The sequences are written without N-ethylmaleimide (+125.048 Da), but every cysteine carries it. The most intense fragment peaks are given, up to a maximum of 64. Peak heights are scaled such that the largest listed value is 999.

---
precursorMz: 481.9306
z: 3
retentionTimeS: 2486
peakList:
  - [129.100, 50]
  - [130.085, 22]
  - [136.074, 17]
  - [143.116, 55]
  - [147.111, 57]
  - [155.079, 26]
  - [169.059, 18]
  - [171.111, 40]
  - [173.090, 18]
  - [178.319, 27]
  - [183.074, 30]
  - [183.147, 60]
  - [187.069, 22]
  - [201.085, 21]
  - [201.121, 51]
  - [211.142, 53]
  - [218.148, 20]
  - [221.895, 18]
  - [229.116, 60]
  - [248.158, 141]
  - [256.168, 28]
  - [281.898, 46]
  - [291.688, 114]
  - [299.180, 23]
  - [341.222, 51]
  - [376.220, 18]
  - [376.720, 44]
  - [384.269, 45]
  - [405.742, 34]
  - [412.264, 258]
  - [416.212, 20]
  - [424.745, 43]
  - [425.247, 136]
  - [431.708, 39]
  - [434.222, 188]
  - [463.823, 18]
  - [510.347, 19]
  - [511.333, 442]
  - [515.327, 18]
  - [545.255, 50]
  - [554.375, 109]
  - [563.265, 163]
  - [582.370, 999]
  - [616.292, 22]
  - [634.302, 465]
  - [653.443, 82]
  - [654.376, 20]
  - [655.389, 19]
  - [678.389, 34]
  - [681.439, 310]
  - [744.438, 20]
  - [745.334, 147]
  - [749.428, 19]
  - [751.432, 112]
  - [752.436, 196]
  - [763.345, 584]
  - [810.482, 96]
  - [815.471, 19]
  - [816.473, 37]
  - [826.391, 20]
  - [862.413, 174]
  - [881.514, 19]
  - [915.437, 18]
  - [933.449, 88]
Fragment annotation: 147.111 y1; 248.158 y2; 434.222 y4; 563.265 y5; 634.302 y6; 763.345 y7; 862.413 y8; 431.708 y8++; 933.449 y9; 299.180 b3; 412.264 b4; 511.333 b5; 256.168 b5++; 582.370 b6; 291.688 b6++; 681.439 b7; 341.222 b7++; 810.482 b8; 405.742 b8++; 881.514 b9; 129.100 y1-H2O; 130.085 y1-NH3; 416.212 y4-H2O; 545.255 y5-H2O; 616.292 y6-H2O; 745.334 y7-H2O; 915.437 y9-H2O; 384.269 a4; 554.375 a6; 653.443 a7; 143.116 int. VA-CO; 169.059 int. EG-H2O; 171.111 int. VA; 173.090 int. EA-CO; 183.074 int. EA-H2O; 187.069 int. EG; 201.085 int. EA; 201.121 int. VE-CO; 229.116 int. VE
Top hit: RAAIVAVEAEGETK
Confidence in the match: 0.99
Mods: none
Formula: C61H106N18O22
Monoisotopic mass: 1442.7729 Da

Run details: The study's record names Yarrowia lipolytica and Rhodotorula toruloides. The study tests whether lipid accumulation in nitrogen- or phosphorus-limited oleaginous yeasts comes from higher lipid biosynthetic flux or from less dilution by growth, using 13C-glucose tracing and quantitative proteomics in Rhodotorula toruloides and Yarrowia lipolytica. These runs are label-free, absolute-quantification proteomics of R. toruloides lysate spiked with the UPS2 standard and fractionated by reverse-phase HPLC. Experimental condition: strain: IFO0880; material: cells; method: label-free data-dependent acquisition, Orbitrap Fusion Lumos. The digesting enzyme was trypsin. Fragmentation used: HCD.